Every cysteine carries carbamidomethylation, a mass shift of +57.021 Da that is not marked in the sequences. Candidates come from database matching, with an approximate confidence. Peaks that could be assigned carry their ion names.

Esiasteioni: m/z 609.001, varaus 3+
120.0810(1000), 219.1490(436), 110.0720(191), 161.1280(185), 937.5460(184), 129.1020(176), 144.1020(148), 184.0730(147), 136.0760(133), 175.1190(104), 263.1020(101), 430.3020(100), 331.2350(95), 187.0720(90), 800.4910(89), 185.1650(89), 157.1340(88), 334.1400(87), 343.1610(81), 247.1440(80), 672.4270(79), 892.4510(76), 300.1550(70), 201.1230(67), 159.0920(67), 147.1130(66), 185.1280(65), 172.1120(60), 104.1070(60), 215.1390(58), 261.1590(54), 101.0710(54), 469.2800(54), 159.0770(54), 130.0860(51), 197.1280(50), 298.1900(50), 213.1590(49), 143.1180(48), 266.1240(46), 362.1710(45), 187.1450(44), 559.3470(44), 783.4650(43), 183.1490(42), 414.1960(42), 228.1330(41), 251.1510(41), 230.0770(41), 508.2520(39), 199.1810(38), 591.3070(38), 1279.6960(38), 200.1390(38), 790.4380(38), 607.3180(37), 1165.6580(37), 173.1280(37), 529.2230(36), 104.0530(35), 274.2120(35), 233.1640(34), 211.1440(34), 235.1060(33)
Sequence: unknown

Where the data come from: The specimen is from Neurospora crassa. Sample details: strain: FGSC 2489; genotype: wild type; medium: Vogel's salts, pre-grown on 2% sucrose; treatment: glucomannodextrins; dose: 2 mM; time: 2 minute. Proteins were cut into peptides with trypsin. Instrument: Q Exactive.